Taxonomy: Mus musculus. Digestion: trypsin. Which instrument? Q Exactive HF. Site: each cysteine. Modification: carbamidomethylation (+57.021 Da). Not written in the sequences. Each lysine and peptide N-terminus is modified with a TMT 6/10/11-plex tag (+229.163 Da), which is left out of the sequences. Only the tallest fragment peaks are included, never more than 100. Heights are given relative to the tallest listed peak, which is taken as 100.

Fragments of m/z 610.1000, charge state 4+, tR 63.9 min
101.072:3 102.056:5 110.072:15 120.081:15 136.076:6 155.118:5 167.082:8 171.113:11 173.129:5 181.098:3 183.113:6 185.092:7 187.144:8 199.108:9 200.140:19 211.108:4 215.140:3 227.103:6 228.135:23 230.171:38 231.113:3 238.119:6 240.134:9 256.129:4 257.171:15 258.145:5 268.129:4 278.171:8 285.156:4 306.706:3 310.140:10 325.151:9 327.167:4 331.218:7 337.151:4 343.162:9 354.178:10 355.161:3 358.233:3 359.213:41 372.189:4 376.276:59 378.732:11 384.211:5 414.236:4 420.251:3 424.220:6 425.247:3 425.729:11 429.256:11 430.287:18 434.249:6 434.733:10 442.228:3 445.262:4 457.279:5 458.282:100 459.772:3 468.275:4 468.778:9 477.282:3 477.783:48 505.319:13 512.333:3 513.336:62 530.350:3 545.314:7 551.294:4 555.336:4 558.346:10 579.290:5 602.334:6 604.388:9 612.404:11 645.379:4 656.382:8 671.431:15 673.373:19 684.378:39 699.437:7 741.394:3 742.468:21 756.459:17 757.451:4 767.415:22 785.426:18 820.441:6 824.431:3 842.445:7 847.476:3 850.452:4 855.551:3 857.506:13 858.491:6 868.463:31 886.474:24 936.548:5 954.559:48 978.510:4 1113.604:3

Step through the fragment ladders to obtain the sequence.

The precursor has m/z 610.1000 and charge 4+, which gives a neutral mass of 2436.371 Da.

y ions in order from the C-terminus, measured from water plus a proton (19.018):
y1 376.276: +357.258 = K(+229.16)
y2 513.336: +137.060 = H
y3 612.404: +99.068 = V
y4 699.437: +87.033 = S
y5 756.459: +57.022 = G
y6 857.506: +101.047 = T
y7 954.559: +97.053 = P
Between the last y ion and the whole peptide (MH+): 1482.82 = an unread stretch

Start at 1.007 (a proton) and follow the b series from the N-terminus:
b1 359.213: +358.206 = E with the terminal +229.16
b2 458.282: +99.069 = V
b3 555.336: +97.054 = P
b4 684.378: +129.042 = E
b5 785.426: +101.048 = T
b6 886.474: +101.048 = T
b8 1113.604: +227.130 = a gap consistent with A + R, or L/I + N, or Q + V

From b 1113.604, y 954.559 and the neutral mass: 370.22 = an unread stretch

That gives EVPETT{227.130}{370.22}PTGSVHK; these steps do not settle the rest.

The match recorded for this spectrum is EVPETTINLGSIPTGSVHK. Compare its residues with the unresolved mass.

IN weighs 227.127, for the gap of 227.130.
LGSI weighs 370.222, for the gap of 370.22.
The whole peptide comes to 2436.363 Da, against 2436.371 measured.

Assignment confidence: secure, 99%
Peak assignments: 102.06 E immonium; 110.07 H immonium; 171.11 LG internal; 181.10 PT-H2O internal; 187.14 TI-CO internal; 199.11 PT internal; 200.14 IN-CO internal; 215.14 TI internal; 227.10 PE internal; 228.14 IN internal; 230.17 whole tag; 238.12 PTG-H2O internal; 240.13 LGS-H2O internal; 256.13 PTG internal; 257.17 y2 2+; 258.15 LGS internal; 285.16 NLG internal; 306.71 y3 2+; 331.22 a1; 343.16 PTGS internal; 359.21 b1; 372.19 NLGS internal; 376.28 y1; 378.73 y5 2+; 420.25 y6-H2O 2+; 429.26 y6 2+; 430.29 a2; 442.23 PTGSV internal; 458.28 b2; 468.78 y7-H2O 2+; 477.78 y7 2+; 513.34 y2; 555.34 b3; 579.29 PTGSVH internal; 612.40 y3; 656.38 a4; 684.38 b4; 699.44 y4; 756.46 y5; 767.42 b5-H2O; 785.43 b5; 857.51 y6; 868.46 b6-H2O; 886.47 b6; 936.55 y7-H2O; 954.56 y7; 1113.60 b8
Looks chimeric with: QSILAIQNEVEK, 3+, precursor 610.70. Ions: 445.26 b2; 505.32 y2; 558.35 b3; 604.39 y3; 671.43 b4; 742.47 b5; 847.48 y5; 855.55 b6